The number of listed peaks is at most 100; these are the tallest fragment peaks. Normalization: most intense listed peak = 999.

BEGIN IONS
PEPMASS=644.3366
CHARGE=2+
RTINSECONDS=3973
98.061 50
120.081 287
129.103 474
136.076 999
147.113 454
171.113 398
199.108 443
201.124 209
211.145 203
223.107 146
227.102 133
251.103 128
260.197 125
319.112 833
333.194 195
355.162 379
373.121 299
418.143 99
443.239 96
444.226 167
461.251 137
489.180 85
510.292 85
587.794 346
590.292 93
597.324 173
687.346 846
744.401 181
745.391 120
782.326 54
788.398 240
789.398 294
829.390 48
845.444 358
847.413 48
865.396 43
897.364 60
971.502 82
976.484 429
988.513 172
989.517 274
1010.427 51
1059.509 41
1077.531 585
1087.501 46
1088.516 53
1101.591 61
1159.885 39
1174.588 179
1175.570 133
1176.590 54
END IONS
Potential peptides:
- IPTMTFSSYIK (0.99)
Precursor mass error: +0.5 ppm; Share of listed intensity explained: 54%; Bonds covered: 9 of 10; Order not fixed by the main ion series: S8-Y9
Interpreted peaks: {"immonium F": 120.081, "y1-H2O": 129.103, "immonium Y": 136.076, "y1": 147.113, "internal PT-CO": 171.113, "internal PT": 199.108, "b2": 211.145, "internal SY-CO": 223.107, "internal SY": 251.103, "y2": 260.197, "b4": 443.239, "y4": 510.292, "y10(2+)": 587.794, "y5": 597.324, "y6": 744.401, "y7": 845.444, "b8-H2O": 847.413, "y8": 976.484, "y9-H2O": 1059.509, "y9": 1077.531, "y10": 1174.588}

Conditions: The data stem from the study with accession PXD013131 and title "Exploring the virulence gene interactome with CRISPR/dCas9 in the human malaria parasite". organism=Plasmodium falciparum 3D7. Sample details: strain: 3D7. The peptides come from proteins digested with trypsin. Instrument and fragmentation method: Q Exactive HF-X, HCD.